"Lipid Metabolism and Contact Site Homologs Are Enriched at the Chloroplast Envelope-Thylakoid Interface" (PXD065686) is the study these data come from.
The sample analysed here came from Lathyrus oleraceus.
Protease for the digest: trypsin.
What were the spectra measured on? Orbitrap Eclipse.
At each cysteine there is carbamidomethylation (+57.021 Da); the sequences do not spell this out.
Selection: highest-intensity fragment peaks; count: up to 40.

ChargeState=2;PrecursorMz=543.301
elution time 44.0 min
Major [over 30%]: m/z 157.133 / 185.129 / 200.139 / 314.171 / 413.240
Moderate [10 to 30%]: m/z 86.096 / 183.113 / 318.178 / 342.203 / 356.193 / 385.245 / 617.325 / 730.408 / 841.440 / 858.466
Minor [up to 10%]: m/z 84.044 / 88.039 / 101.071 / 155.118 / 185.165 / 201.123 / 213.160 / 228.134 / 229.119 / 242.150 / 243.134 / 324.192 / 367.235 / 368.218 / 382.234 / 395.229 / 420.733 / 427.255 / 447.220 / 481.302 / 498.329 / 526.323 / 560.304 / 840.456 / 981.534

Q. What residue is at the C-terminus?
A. Lysine (K)

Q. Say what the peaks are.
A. 318.18 y3 +NGK; 447.22 y4 +E; 560.30 y5 +L; 617.33 y6 +G; 730.41 y7 +L; 858.47 y8 +Q; 228.13 b2 +NL; 356.19 b3 +Q; 840.46 y8-H2O; 841.44 y8-NH3; 420.73 y8-H2O 2+; 200.14 a2; 413.24 internal-LGLE; 84.04 imm E-H2O; 86.10 imm L/I; 101.07 imm Q

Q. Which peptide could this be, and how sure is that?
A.
#1 NLQLGLENGK [99%]